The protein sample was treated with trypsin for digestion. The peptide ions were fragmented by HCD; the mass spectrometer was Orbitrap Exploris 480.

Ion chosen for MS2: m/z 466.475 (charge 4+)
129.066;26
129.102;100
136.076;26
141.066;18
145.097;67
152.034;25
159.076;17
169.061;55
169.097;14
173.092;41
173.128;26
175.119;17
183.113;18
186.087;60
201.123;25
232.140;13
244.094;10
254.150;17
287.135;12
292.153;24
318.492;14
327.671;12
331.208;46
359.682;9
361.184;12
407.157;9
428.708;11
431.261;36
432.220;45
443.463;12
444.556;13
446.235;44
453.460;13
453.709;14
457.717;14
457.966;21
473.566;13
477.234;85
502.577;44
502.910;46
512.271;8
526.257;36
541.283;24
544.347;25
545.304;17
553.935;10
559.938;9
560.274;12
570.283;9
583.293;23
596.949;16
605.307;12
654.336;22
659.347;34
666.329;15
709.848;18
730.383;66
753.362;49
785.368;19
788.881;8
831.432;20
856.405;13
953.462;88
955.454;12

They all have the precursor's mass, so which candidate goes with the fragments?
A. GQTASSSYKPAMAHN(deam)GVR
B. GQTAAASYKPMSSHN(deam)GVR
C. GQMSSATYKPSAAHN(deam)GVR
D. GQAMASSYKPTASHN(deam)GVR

GQTASSSYKPAMAHN(deam)GVR, labeled A.

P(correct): 0.99
Marked peaks: 953.462 is y9, 477.234 is y9^2, 145.097 is int TA-CO, 186.087 is b2, 169.061 is b2-NH3, 753.362 is y14^2, 331.208 is y3, 502.910 is y14^3 M+1, 446.235 is y4, 502.577 is y14^3, 173.092 is int TA, 526.257 is y15^3, 136.076 is imm. Y, 541.283 is y10^2, 292.153 is y5^2, 583.293 is y5, 654.336 is y6, 785.368 is y7, 141.066 is int AS-H2O, 709.848 is y13^2, 175.119 is y1, 159.076 is int AS, 666.329 is y12^2, 318.492 is y9^3, 169.097 is int PA, 473.566 is y13^3, 856.405 is y8, 444.556 is y12^3, 327.671 is y6^2, 287.135 is b3, 560.274 is y16^3 M+1, 428.708 is y8^2, 559.938 is y16^3, 788.881 is y15^2